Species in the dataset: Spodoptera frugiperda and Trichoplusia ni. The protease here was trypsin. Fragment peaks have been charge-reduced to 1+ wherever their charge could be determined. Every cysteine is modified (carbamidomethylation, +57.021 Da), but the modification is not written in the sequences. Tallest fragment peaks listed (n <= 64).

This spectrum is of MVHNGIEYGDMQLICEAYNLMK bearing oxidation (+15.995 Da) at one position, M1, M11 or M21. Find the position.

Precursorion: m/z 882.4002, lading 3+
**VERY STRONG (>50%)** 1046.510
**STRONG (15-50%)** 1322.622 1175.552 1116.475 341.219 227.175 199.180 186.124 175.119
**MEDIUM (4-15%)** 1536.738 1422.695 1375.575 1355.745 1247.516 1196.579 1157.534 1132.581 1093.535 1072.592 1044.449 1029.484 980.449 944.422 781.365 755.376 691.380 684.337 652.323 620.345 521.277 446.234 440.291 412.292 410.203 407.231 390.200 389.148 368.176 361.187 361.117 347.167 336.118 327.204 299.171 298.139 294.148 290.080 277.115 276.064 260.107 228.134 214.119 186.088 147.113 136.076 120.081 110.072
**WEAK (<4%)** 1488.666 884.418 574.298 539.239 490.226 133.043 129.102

The modified residue is M21: MVHNGIEYGDMQLICEAYNLM(+15.99)K. ion(s): y2 at 294.148, y9 at 1157.534 and b12 at 1375.575 | fits: M21 | does not fit: M11. Fits M21, not M1: y2 at 294.148, b10 at 1116.475 and y9 at 1157.534.

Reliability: confident
Fragment ions: imm H = 110.072; y1-18 = 129.102; imm C(cam) = 133.043; imm Y = 136.076; y1 = 147.113; y2 = 294.148; internal-YGD = 336.118; internal-CEA = 361.117; b3 = 368.176; y3 = 407.231; y4 = 521.277; b5 = 539.239; y5-64 = 620.345; b6 = 652.323; y5 = 684.337; y6-64 = 691.380; y6 = 755.376; b7 = 781.365; y7 = 884.418; b8 = 944.422; y8-64 = 980.449; y8 = 1044.449; y9-64 = 1093.535; b10 = 1116.475; y9 = 1157.534; b11 = 1247.516; b12 = 1375.575; b13 = 1488.666